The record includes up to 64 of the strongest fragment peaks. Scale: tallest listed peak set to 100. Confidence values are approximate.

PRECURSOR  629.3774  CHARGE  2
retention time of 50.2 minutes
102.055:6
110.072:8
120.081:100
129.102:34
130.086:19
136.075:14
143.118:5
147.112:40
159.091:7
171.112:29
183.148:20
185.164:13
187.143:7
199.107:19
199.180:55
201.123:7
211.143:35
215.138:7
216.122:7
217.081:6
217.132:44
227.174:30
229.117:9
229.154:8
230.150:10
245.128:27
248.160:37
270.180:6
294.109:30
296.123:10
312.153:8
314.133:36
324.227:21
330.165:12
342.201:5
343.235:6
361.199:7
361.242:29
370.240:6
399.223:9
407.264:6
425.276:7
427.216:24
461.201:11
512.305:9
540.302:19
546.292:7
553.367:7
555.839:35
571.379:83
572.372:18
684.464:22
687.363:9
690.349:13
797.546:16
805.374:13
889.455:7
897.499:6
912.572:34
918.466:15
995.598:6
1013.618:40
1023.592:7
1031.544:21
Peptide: (+26)-IAAYELPLLTK 85%
Theoretical neutral mass: 1256.7380 Da
Error: +1.8 ppm
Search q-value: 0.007
Measured neutral mass: 1256.740 Da
Order not fixed by the main ion series: I1-A2, A3-E5, P7-L8
What each peak is: 102.055: immonium E, 129.102: y1-H2O+, 130.086: y1-NH3+, 136.075: immonium Y, 147.112: y1+, 183.148: a2+, 211.143: b2+, 230.150: y2-H2O+, 248.160: y2+, 324.227: int(LPL), 343.235: y3-H2O+, 361.242: y3+, 425.276: int(PLLT), 553.367: y5-H2O+, 571.379: y5+, 684.464: y6+, 687.363: b6+, 897.499: b8+

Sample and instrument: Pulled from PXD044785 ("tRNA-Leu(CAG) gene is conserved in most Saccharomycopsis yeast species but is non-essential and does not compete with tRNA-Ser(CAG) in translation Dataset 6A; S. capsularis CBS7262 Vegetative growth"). In terms of species, the sample is from Saccharomycopsis capsularis. Conditions of this sample: strain: CBS7262; material: cells; time: vegetative growth, 3 days; medium: YPD agar. Proteins were proteolysed with trypsin. MS/MS on Q Exactive, fragmentation by HCD.